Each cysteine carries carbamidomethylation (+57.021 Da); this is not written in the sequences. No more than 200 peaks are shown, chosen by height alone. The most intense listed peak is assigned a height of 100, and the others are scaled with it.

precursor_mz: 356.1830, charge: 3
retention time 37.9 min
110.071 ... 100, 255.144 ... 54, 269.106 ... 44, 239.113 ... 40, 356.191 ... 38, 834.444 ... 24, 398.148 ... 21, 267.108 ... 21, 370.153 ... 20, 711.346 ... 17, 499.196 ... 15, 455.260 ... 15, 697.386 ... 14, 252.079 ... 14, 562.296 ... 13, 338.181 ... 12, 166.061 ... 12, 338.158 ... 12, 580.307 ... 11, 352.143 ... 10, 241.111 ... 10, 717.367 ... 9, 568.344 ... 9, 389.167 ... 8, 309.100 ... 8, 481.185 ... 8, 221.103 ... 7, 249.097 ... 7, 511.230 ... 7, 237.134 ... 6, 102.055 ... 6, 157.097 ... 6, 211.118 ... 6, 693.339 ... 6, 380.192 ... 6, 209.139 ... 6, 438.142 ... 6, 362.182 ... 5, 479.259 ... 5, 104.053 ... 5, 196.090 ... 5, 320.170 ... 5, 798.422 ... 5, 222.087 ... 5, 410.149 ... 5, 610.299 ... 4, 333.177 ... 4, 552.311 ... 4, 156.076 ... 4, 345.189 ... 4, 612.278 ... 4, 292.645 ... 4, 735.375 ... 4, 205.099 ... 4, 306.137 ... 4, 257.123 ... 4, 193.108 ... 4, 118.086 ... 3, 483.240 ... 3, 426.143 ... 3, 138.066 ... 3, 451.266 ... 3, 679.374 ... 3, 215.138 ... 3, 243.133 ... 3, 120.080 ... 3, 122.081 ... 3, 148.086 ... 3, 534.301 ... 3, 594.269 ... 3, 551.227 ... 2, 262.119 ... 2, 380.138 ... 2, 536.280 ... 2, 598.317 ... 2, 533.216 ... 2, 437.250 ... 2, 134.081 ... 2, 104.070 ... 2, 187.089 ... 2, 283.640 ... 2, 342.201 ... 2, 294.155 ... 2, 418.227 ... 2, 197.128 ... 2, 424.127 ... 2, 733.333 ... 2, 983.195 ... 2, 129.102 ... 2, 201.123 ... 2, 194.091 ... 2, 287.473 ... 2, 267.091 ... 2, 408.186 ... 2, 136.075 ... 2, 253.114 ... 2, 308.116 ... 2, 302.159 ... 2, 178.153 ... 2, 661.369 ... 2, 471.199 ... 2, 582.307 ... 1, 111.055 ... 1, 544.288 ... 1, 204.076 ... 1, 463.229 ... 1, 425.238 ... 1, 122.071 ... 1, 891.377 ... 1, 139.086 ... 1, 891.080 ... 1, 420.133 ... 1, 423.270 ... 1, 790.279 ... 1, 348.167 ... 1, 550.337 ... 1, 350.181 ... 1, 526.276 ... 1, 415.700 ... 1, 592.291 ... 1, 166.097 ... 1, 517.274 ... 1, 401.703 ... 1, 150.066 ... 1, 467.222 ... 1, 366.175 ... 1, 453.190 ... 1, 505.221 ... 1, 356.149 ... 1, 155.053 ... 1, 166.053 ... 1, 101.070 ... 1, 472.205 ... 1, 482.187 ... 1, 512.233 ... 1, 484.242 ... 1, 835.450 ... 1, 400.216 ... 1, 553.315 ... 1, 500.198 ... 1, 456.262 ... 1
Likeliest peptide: TMHELVTHV, 0.99
PTMs: none | Calculated mass: 1065.5277 Da | Error: -0.5 ppm | Cleavages seen: 7 of 8 | Stretches of unproven order: T1-M2
Ions assigned: 110.071: imm. H; 255.144: y2; 269.106: internal-MH; 239.113: internal-TH; 834.444: y7; 398.148: internal-MHE; 267.108: internal-HE; 370.153: b3; 711.346: b6; 499.196: b4; 455.260: y4; 697.386: y6; 338.181: y3-H2O; 352.143: b3-H2O; 241.111: internal-MH-CO; 568.344: y5; 481.185: b4-H2O; 221.103: internal-TH-H2O; 249.097: internal-HE-H2O; 511.230: internal-MHEL; 237.134: y2-H2O; 102.055: imm. E; 211.118: internal-TH-CO; 693.339: b6-H2O; 380.192: internal-HEL; 362.182: internal-HEL-H2O; 479.259: internal-HELV; 104.053: imm. M; 612.278: b5; 205.099: a2; 118.086: y1; 451.266: internal-LVTH; 679.374: y6-H2O; 215.138: internal-EL-CO; 243.133: internal-EL; 594.269: b5-H2O; 380.138: internal-MHE-H2O; 437.250: y4-H2O; 342.201: internal-ELV; 201.123: internal-VT; 471.199: a4; 550.337: y5-H2O; 350.181: prec-H2O+++; 472.205: a4 iso1; 482.187: b4-H2O iso1; 512.233: internal-MHEL iso1; 835.450: y7 iso1; 500.198: b4 iso1; 456.262: y4 iso1

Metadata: The sample: organism: Homo sapiens infected with Mycobacterium bovis BCG; strain: THP-1; material: macrophage-like cells (PMA-differentiated); treatment: infection with BCG-GFP; extract: HLA class I-bound peptides (W6/32 immunoprecipitation); fraction: pooled odd HPLC fractions. These peptides were analyzed without prior protease digestion. The peptides were measured on Orbitrap Fusion Lumos.